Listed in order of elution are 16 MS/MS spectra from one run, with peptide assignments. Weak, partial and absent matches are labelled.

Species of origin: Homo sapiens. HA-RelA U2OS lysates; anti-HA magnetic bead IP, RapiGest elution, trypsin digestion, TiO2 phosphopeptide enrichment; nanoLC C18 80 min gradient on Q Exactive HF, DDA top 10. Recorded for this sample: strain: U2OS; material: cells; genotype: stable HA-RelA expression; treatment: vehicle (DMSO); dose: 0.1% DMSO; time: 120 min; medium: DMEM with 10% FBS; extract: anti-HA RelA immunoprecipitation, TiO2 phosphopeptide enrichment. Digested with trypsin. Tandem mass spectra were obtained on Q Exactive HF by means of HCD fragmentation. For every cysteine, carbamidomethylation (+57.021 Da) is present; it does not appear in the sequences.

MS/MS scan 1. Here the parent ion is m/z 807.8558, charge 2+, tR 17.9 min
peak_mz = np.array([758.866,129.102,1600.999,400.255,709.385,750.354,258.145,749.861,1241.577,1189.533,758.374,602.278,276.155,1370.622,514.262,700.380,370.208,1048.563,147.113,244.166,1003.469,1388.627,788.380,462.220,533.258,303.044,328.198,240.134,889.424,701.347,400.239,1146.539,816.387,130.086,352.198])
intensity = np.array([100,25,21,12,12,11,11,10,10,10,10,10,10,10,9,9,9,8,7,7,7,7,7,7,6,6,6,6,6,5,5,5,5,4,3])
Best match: KGAAGENTSVS(ph)AGEEK
Match confidence: 0.98
Mass error: +2.3 ppm | Organism: Homo sapiens | Observed mass: 1613.697 Da
Peak labels:
  758.866 precursor-H3PO4^2+
  129.102 y1-H2O
  258.145 y2-H2O
  1241.577 b14-H3PO4
  1189.533 y12-H3PO4
  602.278 y6-H3PO4
  276.155 y2
  1370.622 b15-H3PO4
  514.262 b6
  147.113 y1
  1003.469 y10-H3PO4
  1388.627 y15-H3PO4
  788.380 y8-H3PO4
  462.220 y4
  533.258 y5
  328.198 b4
  240.134 b3-NH3
  889.424 y9-H3PO4
  701.347 y7-H3PO4
  816.387 b9
  130.086 y1-NH3

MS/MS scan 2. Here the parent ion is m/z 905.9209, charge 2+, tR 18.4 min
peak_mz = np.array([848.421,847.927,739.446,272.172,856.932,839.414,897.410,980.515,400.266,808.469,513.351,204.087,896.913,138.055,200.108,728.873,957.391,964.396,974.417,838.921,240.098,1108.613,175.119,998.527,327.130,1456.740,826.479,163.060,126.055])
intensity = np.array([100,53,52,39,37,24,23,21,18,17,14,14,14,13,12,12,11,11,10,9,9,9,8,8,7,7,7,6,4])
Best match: QQSSSSKGDS(ph)PELKPR
Match confidence: 0.90
Close rivals: QQSSSS(ph)KGDSPELKPR 0.05
These differ only in where the modification sits.
Mass error: +0.8 ppm | Organism: Homo sapiens | Observed mass: 1809.827 Da
Peak labels for the first candidate:
  739.446 y6
  272.172 y2
  856.932 precursor-H3PO4^2+
  897.410 precursor-NH3^2+
  980.515 y9-H3PO4
  400.266 y3
  808.469 y7-H3PO4
  513.351 y4
  896.913 precursor-H2O^2+
  728.873 y14-H3PO4^2+
  974.417 b10-H3PO4
  240.098 b2-NH3
  1108.613 y10-H3PO4
  175.119 y1
  327.130 b3-NH3
  1456.740 y14-H3PO4

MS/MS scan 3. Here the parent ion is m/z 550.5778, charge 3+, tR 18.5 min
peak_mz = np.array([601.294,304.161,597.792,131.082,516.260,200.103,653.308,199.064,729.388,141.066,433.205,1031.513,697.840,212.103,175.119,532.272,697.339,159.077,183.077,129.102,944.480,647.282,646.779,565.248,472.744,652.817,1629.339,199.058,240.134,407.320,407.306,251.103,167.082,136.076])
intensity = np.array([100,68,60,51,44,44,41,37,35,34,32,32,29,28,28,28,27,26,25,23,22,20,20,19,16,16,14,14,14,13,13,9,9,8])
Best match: GTAQYSSQKS(ph)VEER
Match confidence: 0.99
Mass error: +1.3 ppm | Organism: Homo sapiens | Observed mass: 1648.712 Da
Peak labels:
  601.294 y5-H3PO4
  304.161 y2
  597.792 y10-H3PO4^2+
  131.082 a2
  516.260 y9-H3PO4^2+
  200.103 internal AQ
  729.388 y6-H3PO4
  141.066 b2-H2O
  433.205 y3
  1031.513 y9-H3PO4
  697.840 y12-H3PO4^2+ isotope
  212.103 b3-H2O
  175.119 y1
  532.272 y4
  697.339 y12-H3PO4^2+
  159.077 b2
  944.480 y8-H3PO4
  647.282 y10^2+ isotope
  646.779 y10^2+
  565.248 y9^2+
  472.744 y8-H3PO4^2+
  251.103 internal YS
  136.076 imm. Y

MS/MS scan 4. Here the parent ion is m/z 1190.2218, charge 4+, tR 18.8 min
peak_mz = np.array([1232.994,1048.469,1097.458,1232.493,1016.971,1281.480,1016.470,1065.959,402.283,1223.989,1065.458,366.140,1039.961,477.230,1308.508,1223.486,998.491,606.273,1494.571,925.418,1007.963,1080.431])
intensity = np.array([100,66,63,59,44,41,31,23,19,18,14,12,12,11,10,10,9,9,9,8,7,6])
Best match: unknown
Observed mass: 4756.858 Da

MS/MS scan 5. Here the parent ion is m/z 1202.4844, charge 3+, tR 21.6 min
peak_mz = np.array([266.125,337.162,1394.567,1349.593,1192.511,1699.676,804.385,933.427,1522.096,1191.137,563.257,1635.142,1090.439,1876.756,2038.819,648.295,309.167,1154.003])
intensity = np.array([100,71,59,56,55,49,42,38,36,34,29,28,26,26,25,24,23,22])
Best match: AHGAPEPEGEDEKSGPCSSSSDSDSGDEGVSQEER
Match confidence: 0.90
Mass error: +1.7 ppm | Organism: Homo sapiens | Observed mass: 3604.431 Da
Peak labels:
  266.125 b3
  337.162 b4
  1394.567 y13
  1192.511 y11
  804.385 y7
  933.427 y8
  1522.096 y29^2+
  563.257 b6
  1635.142 y31^2+
  1090.439 b11
  648.295 y5
  309.167 a4

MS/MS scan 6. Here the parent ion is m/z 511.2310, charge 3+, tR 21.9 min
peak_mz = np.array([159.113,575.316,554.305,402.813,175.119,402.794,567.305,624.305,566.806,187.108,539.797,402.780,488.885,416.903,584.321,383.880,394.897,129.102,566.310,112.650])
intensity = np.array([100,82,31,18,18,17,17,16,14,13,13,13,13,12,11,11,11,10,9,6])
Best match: unknown
Observed mass: 1530.671 Da

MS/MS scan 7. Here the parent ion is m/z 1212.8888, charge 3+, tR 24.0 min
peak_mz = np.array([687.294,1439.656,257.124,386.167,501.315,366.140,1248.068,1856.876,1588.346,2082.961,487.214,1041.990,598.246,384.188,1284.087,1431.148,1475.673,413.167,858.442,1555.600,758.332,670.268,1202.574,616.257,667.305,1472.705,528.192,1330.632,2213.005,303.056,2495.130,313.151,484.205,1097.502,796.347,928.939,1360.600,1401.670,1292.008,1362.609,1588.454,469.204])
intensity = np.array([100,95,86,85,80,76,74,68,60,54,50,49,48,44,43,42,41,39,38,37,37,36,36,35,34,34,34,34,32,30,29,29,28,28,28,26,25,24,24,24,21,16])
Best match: unassigned
Observed mass: 3635.645 Da

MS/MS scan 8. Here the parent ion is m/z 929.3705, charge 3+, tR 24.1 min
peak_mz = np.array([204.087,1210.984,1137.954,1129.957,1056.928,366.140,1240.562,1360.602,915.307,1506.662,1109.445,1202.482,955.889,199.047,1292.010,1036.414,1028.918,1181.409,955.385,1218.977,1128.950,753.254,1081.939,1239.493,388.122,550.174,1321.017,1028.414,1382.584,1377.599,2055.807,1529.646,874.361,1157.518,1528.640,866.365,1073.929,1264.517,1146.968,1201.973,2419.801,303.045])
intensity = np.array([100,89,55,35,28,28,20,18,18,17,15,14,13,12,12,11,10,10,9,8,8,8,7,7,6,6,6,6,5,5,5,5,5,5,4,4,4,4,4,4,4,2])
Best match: unassigned
Observed mass: 2785.090 Da

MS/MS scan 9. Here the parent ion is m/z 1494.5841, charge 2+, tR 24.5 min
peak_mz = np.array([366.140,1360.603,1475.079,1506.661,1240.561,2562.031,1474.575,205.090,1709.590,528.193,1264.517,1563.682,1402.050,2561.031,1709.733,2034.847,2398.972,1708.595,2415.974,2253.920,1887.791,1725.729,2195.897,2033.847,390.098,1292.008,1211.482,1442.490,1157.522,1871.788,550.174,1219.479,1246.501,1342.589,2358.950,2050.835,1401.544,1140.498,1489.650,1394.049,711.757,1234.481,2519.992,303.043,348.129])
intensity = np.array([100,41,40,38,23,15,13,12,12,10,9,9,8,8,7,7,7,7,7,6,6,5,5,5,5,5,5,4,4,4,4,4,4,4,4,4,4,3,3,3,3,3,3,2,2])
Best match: none found
Observed mass: 2987.154 Da

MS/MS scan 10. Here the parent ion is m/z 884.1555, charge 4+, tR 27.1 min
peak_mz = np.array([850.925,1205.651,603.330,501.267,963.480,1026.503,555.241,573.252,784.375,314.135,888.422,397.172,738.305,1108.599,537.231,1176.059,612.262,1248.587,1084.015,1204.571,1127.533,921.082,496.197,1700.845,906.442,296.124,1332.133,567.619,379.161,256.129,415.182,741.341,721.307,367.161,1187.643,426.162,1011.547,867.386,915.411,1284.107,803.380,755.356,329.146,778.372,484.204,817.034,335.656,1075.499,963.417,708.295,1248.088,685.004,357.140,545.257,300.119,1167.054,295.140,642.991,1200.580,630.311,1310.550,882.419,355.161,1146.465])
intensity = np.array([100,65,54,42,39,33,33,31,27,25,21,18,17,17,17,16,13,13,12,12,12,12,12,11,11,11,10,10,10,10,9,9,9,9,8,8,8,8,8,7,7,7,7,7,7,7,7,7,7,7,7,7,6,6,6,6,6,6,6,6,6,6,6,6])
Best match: SLPESTSAPASGPSDGS(ph)PQPCTHPPGPVKEPQEK
Match confidence: 0.90
Mass error: +3.1 ppm | Organism: Homo sapiens | Observed mass: 3532.593 Da
Peak labels:
  850.925 y15^2+
  1205.651 y11
  603.330 y11^2+
  501.267 y4
  963.480 y17^2+
  1026.503 y19-H3PO4^2+
  573.252 internal PESTSA
  314.135 internal PES
  1108.599 y10
  1176.059 y22-H3PO4^2+
  1248.587 y24-H3PO4^2+ isotope
  1084.015 y20-H3PO4^2+
  1204.571 y23-H3PO4^2+
  1127.533 y21-H3PO4^2+
  921.082 y26^3+
  496.197 internal PCTH
  1700.845 y15
  906.442 y16-NH3^2+
  296.124 internal PES-H2O
  1332.133 y26-H3PO4^2+
  567.619 y15^3+
  256.129 internal SAP
  415.182 internal PEST
  721.307 internal PQPCTH
  1187.643 y11-H2O
  1011.547 y9
  755.356 b8-H2O
  329.146 internal SGPS
  484.204 internal EPQE
  817.034 y22^3+
  1075.499 y19^2+
  1248.088 y24-H3PO4^2+
  357.140 internal GPSD
  300.119 internal PSD
  630.311 y5
  355.161 internal EPQ

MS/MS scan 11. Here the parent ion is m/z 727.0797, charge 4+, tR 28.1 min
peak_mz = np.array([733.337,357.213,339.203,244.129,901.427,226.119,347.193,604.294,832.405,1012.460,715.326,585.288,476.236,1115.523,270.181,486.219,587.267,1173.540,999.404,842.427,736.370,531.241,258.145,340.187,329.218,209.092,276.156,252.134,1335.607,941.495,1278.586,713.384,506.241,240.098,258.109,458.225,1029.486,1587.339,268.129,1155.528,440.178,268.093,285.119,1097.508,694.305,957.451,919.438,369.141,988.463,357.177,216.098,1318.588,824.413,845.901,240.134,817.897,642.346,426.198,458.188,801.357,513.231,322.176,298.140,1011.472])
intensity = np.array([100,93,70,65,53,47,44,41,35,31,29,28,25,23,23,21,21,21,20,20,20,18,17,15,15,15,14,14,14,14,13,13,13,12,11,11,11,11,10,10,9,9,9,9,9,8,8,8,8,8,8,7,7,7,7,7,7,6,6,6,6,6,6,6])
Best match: DKLPSTAEVKEDSAYGSQS(ph)VEQEAEK
Match confidence: 0.60
Close rivals: DKLPSTAEVKEDSAYGS(ph)QSVEQEAEK 0.35
These differ only in where the modification sits.
Organism: Homo sapiens | Observed mass: 2904.290 Da
Peak labels for the first candidate:
  733.337 y6
  357.213 b3
  339.203 b3-H2O
  244.129 b2
  901.427 y8-H3PO4
  226.119 b2-H2O
  347.193 y3
  604.294 y5
  832.405 y7
  715.326 y6-H2O
  585.288 internal PSTAEV
  476.236 y4
  486.219 internal VEQE
  587.267 y5-NH3
  1173.540 y11-H3PO4
  999.404 y8
  842.427 b8
  736.370 b14^2+
  258.145 y2-H2O
  340.187 b3-NH3
  329.218 a3
  276.156 y2
  941.495 b9
  713.384 b7
  240.098 internal EQ-H2O
  258.109 internal EQ
  458.225 y4-H2O
  1029.486 y9-H3PO4
  988.463 b19-H3PO4^2+
  357.177 internal VEQ
  216.098 internal SQ
  824.413 b8-H2O
  817.897 b15^2+
  642.346 b6
  458.188 internal EQEA

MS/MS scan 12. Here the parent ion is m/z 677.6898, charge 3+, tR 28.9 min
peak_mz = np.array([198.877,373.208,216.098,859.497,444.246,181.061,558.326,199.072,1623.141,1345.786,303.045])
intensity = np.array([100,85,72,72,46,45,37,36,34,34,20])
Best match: SQPDKLQTLS(ph)PALKAPEK
Match confidence: 0.50
Close rivals: SQPDKLQT(ph)LSPALKAPEK 0.05
These differ only in where the modification sits.
Observed mass: 2030.048 Da
Peak labels for the first candidate:
  373.208 y3
  216.098 b2
  859.497 y16-H3PO4^2+
  444.246 y4
  199.072 b2-NH3

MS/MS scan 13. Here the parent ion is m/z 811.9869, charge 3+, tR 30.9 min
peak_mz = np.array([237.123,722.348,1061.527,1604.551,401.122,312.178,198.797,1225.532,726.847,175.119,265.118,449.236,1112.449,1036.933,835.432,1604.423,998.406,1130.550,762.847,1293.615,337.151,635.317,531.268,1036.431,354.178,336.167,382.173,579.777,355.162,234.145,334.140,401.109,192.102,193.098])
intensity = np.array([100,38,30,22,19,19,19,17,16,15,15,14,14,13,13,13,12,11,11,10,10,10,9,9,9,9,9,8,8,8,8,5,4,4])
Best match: TYSECEDGTYS(ph)PEISWHHR
Match confidence: 0.95
Mass error: +0.8 ppm | Organism: Homo sapiens | Observed mass: 2432.939 Da
Peak labels:
  237.123 a2
  722.348 y5
  1061.527 y8
  312.178 y2
  175.119 y1
  265.118 b2
  449.236 y3
  1036.933 y17-H3PO4^2+ isotope
  835.432 y6
  1130.550 y9-H3PO4
  1293.615 y10-H3PO4
  635.317 y4
  531.268 y8^2+
  1036.431 y17-H3PO4^2+
  334.140 b3-H2O

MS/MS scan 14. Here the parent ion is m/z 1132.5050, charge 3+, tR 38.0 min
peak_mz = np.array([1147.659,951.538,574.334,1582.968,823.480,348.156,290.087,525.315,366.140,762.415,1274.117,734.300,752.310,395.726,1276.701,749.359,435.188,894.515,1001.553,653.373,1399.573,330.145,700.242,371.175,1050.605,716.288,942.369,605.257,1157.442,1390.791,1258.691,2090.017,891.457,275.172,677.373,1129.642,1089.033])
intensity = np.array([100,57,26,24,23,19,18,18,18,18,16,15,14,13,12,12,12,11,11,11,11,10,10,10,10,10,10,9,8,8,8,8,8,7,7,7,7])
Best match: SPYSSTEPLCS(ph)PSESDSDLEPVGAGIQHLQK
Match confidence: 0.75
Close rivals: SPYSSTEPLCSPSESDS(ph)DLEPVGAGIQHLQK 0.05; SPYSSTEPLCSPSES(ph)DSDLEPVGAGIQHLQK 0.05
These differ only in where the modification sits.
Organism: Homo sapiens | Observed mass: 3394.493 Da
Peak labels for the first candidate:
  1147.659 y11
  951.538 y9
  574.334 y11^2+
  823.480 y7
  348.156 b3
  525.315 y4
  734.300 b7-H2O
  752.310 b7
  1276.701 y12
  435.188 b4
  894.515 y8
  653.373 y5
  330.145 b3-H2O
  371.175 internal PLC
  1050.605 y10
  605.257 b6-H2O
  1258.691 y12-H2O
  2090.017 y20-NH3
  275.172 y2

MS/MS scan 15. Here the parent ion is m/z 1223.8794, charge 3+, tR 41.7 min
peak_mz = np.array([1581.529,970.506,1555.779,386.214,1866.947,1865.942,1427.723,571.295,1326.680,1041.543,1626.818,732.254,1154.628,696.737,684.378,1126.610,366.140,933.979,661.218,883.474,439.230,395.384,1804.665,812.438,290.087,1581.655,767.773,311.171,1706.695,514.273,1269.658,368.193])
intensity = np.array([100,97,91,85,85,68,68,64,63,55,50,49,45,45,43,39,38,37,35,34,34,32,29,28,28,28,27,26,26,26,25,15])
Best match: MGPPS(ph)PGDDEEEAAAAAGAPAAAGATGDLASAQLGGAPNR
Match confidence: 0.90
Mass error: +3.1 ppm | Organism: Homo sapiens | Observed mass: 3668.616 Da
Peak labels:
  970.506 y10
  1555.779 y17
  386.214 y3
  1866.947 y21 isotope
  1865.942 y21
  1427.723 y15
  571.295 y6
  1326.680 y14
  1041.543 y11
  1626.818 y18
  1154.628 y12
  684.378 y7
  883.474 y9
  439.230 internal PAAAGA
  1804.665 b19
  812.438 y8
  311.171 internal APAA
  1706.695 b19-H3PO4
  514.273 y5
  1269.658 y13
  368.193 internal PAAAG

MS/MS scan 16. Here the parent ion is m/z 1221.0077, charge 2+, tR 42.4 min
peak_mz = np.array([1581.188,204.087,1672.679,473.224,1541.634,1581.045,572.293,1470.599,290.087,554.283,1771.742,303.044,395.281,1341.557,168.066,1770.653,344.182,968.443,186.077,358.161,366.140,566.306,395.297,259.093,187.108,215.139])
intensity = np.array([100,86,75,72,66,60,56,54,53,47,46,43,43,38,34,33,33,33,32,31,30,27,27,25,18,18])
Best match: TLEEVVMAEEEDEGTDRPGS(ph)PA
Match confidence: 0.98
Mass error: +0.8 ppm | Organism: Homo sapiens | Observed mass: 2440.001 Da
Peak labels:
  1672.679 y16-H3PO4
  473.224 b4
  1541.634 y15-H3PO4
  572.293 b5
  1470.599 y14-H3PO4
  554.283 b5-H2O
  1771.742 y17-H3PO4
  1341.557 y13-H3PO4
  1770.653 y16
  344.182 b3
  968.443 y10-H3PO4
  358.161 internal EEV
  566.306 y6-H3PO4
  259.093 internal EE
  187.108 y2
  215.139 b2